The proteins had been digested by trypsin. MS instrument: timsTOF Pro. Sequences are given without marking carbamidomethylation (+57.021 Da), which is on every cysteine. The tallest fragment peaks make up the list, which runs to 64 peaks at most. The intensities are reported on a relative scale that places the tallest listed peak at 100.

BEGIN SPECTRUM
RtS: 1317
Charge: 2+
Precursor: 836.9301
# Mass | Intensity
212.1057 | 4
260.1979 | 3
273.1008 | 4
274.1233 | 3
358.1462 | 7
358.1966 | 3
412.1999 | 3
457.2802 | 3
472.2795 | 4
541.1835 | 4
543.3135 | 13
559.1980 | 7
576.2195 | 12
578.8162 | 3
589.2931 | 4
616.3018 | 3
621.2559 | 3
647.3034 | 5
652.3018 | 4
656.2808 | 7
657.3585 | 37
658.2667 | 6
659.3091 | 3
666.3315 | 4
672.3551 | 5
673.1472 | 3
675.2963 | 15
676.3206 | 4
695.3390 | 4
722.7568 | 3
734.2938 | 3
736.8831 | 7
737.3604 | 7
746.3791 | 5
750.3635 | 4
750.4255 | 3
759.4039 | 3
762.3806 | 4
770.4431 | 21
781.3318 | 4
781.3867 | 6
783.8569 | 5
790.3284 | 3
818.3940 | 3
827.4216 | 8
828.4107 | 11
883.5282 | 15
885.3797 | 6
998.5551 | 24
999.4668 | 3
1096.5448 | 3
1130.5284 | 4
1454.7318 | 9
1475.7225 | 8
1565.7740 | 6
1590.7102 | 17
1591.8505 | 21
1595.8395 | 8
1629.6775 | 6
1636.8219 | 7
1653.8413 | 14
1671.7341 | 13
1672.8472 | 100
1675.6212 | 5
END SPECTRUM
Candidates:
* AESSSNVDIINPN(+0.98)AIK (75%)
* other (25%)
Precursor neutral mass: 1671.846 Da
What each peak is: 260.1979 [y2]; 543.3135 [y5]; 559.1980 [b6-NH3]; 647.3034 [a7]; 657.3585 [y6]; 658.2667 [b7-NH3]; 675.2963 [b7]; 736.8831 [y14++]; 770.4431 [y7]; 790.3284 [b8]; 828.4107 [precursor-NH3++]; 883.5282 [y8]; 998.5551 [y9]; 999.4668 [b10-NH3]; 1130.5284 [b11]; 1672.8472 [precursor]